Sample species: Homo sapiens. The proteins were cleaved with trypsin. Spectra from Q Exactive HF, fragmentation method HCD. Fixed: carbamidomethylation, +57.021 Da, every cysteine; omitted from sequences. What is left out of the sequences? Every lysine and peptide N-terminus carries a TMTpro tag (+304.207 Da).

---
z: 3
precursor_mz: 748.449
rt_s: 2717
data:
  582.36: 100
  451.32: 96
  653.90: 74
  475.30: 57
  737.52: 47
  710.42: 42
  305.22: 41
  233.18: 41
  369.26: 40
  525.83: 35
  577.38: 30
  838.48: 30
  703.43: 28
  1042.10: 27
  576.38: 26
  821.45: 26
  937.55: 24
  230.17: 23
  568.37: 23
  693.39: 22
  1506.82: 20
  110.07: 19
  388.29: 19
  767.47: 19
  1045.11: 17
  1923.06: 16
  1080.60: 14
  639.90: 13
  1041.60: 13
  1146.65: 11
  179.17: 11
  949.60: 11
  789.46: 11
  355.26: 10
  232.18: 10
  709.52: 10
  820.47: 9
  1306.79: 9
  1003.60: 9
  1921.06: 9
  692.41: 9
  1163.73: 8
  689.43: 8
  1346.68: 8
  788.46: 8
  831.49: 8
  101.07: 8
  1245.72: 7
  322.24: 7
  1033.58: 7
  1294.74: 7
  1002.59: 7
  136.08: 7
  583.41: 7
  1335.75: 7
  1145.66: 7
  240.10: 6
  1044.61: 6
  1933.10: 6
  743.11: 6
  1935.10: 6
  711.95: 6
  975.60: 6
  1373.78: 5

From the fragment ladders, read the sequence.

The precursor appears at m/z 748.449 with charge 3+; its neutral mass is 2242.325 Da.

From the C-terminus, the y series, with water plus one proton (19.018) as its origin:
y1 451.32: +432.30 = K(+304.21)
y2 582.36: +131.04 = M
y3 710.42: +128.06 = Q
y4 838.48: +128.06 = Q
y5 937.55: +99.07 = V
y6 1080.60: +143.05 = E(+14.02)
y8 1294.74: +214.14 = possibly L/I + T
y10 1506.82: +212.08 = possibly D + P
Spacing between the final y ion and MH+: 736.51 = K(+304.21) with the terminal +304.21

For the b series, read from the N-terminus and start from a proton (1.007):
b1 737.52: +736.51 = K(+304.21) with the terminal +304.21
b3 949.60: +212.08 = possibly D + P
b5 1163.73: +214.13 = possibly L/I + T
b6 1306.79: +143.06 = E(+14.02)

Result: K<gap 212.08><gap 214.13>E[Methyl]VQQMK, incomplete where a mass is shown.

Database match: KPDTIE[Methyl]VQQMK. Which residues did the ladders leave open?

PD accounts for the 212.08 gap (calc. 212.080).
TI accounts for the 214.13 gap (calc. 214.132).
Total: 2242.318 Da calculated, 2242.325 Da from the precursor.

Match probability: 90%
Fragment annotation: imm Q (101.07) | whole tag (305.22) | b1^2 (369.26) | y1 (451.32) | b3^2 (475.30) | b4^2 (525.83) | y2 (582.36) | b6^2 (653.90) | y3-18 (692.41) | y3-17 (693.39) | b7^2 (703.43) | a1 (709.52) | y3 (710.42) | b1 (737.52) | b8^2 (767.47) | y4-18 (820.47) | y4-17 (821.45) | b9^2 (831.49) | y4 (838.48) | y5 (937.55) | b3 (949.60) | y6 (1080.60) | b5 (1163.73) | y8 (1294.74) | b6 (1306.79) | y10 (1506.82)